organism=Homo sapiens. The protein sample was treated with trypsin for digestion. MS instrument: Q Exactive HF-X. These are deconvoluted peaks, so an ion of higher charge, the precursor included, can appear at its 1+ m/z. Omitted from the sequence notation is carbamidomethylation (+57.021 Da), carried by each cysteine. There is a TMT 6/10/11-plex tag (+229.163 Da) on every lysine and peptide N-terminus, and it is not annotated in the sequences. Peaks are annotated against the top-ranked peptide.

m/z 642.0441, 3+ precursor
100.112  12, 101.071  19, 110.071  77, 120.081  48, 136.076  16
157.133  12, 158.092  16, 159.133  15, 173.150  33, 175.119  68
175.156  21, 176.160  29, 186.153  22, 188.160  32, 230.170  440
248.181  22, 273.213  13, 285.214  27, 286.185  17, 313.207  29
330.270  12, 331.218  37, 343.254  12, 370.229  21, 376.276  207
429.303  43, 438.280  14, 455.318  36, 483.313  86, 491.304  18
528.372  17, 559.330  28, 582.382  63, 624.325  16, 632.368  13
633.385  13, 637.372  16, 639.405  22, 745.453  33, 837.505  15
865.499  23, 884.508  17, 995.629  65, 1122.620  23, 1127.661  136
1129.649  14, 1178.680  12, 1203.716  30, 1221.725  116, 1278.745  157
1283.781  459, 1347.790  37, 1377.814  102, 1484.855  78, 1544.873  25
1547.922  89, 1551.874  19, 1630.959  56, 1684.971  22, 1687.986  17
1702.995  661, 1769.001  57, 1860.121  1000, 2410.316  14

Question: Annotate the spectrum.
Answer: 376.276 [y1]; 491.304 [y2]; 995.629 [y4]; 1221.725 [y6]; 1278.745 [y7]; 1377.814 [y8]; 1547.922 [y10]; 1203.716 [y6-H2O]; 370.229 [b2-CH4SO]; 483.313 [b3-CH4SO]; 582.382 [b4-CH4SO]; 639.405 [b5-CH4SO]; 865.499 [b7-CH4SO]; 1484.855 [b10-CH4SO]; 120.081 [Imm-F]; 230.170 [cleaved tag]

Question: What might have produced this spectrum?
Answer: M(+15.99)GIVGPEFKDK (very high)

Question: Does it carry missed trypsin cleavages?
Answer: The count is 1, after K9.

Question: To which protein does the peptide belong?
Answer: Plectin (PLEC, Q15149), residues 4130 to 4140.

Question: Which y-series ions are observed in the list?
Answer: y1, y2, y4, y6, y7, y8 and y10.

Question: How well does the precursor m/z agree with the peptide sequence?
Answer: The calculated m/z comes out at 642.0442, for an error of -0.2 ppm.